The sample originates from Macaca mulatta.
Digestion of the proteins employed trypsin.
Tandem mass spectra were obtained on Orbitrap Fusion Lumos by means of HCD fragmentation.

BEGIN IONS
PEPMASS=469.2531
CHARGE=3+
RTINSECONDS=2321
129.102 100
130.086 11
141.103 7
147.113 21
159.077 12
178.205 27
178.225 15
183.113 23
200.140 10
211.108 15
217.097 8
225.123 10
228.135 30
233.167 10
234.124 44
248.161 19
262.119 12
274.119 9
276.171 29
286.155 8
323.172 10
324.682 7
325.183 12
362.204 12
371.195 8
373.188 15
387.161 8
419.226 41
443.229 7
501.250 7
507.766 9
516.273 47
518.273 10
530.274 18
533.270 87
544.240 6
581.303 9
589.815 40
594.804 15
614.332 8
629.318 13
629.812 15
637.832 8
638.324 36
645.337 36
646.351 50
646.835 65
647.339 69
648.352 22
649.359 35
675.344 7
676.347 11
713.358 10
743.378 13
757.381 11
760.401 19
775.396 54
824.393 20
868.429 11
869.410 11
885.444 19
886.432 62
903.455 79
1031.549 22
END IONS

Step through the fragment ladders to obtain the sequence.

At charge 3+, a precursor m/z of 469.2531 gives a neutral mass of 1404.737 Da.

y ions in order from the C-terminus, measured from water plus a proton (19.018):
y1 147.113: +128.095 = K
y2 248.161: +101.048 = T
y3 362.204: +114.043 = N
y4 419.226: +57.022 = G
y5 533.270: +114.044 = N
y6 646.351: +113.081 = L/I
y7 775.396: +129.045 = E
y8 903.455: +128.059 = Q
y9 1031.549: +128.094 = K
Between the last y ion and the whole peptide (MH+): 374.20 = residues left unassigned

Stepping through the b ions from the N-terminus, beginning from a proton (1.007):
b2 228.135: +227.128 = a gap (could be A + R, or L/I + N, or Q + V, in either order)
b? 760.401: +532.266 = residues left unassigned

b 228.135 plus y 1031.549 differs from the neutral mass plus two protons by 147.07 = F

So far the sequence reads (227.128 Da)FKQELNGNTK, with masses in place of the unread parts. I and L are not distinguished.

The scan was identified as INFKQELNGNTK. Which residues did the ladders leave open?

IN weighs 227.127, for the gap of 227.128.
Total: 1404.736 Da calculated, 1404.737 Da from the precursor.

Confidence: 99%
Marked peaks:
147.11  y_1+ +K
248.16  y_2+ +T
362.20  y_3+ +N
419.23  y_4+ +G
533.27  y_5+ +N
646.35  y_6+ +L
775.40  y_7+ +E
903.46  y_8+ +Q
1031.55  y_9+ +K
516.27  y_9++
589.82  y_10++ +F
646.84  y_11++ +N
228.14  b_2+ +IN
760.40  b_6+
129.10  y_1-H2O+
130.09  y_1-NH3+
757.38  y_7-H2O+
885.44  y_8-H2O+
886.43  y_8-NH3+
443.23  y_8-H2O++
507.77  y_9-NH3++
581.30  y_10-NH3++
637.83  y_11-H2O++
638.32  y_11-NH3++
211.11  b_2-NH3+
614.33  b_5-NH3+
743.38  b_6-NH3+
200.14  a_2+
234.12  internal NF-CO
262.12  internal NF
276.17  internal FK
371.20  internal QEL
387.16  internal NGNT
518.27  internal NFKQ
647.34  y_11++ iso1